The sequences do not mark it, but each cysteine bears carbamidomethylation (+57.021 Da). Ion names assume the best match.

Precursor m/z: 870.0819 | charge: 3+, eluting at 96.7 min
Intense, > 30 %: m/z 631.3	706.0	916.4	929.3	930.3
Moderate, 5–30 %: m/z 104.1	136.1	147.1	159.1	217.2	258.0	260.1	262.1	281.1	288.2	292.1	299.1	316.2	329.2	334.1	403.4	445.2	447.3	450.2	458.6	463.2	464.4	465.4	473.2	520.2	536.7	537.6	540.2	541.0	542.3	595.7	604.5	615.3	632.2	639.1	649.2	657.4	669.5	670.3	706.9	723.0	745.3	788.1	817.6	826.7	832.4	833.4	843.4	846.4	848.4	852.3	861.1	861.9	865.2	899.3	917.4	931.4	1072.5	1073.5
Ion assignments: y1 147.1, y5 447.3, y7 631.3, y7++ 316.2, y8 745.3, y9 832.4, y10 929.3, y10++ 465.4, b4 463.2, b8 916.4, b4-H2O 445.2, b5-H2O 542.3, b19-H2O++ 1072.5, a3 334.1, imm M 104.1, imm Y 136.1, y7 13C 632.2, b8 13C 917.4, y10 13C 930.3
Likeliest peptide: TPYTPNNQYQMLLDPSNPSAGTAK - strong, 90%
Modified residues: none; Error: -1.4 ppm; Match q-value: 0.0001; Neutral mass: 2607.224 Da; Residues whose order the peaks leave open: T1-T4, P5-Q8, Y9-D14, P18-S19, A20-A23

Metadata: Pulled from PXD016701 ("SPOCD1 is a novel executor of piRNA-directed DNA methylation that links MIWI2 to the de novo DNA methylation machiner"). The biological source of the sample is Mus musculus. The sample: material: foetal testis; time: embryonic day 16.5; genotype: Spocd1 HA-tagged (Spocd1HA/+); treatment: benzonase; extract: anti-HA immunoprecipitation. The protease here was trypsin. For these measurements the instrument was Orbitrap Fusion Lumos and fragmentation was done by HCD. Fragment m/z values are accurate only to about 0.5.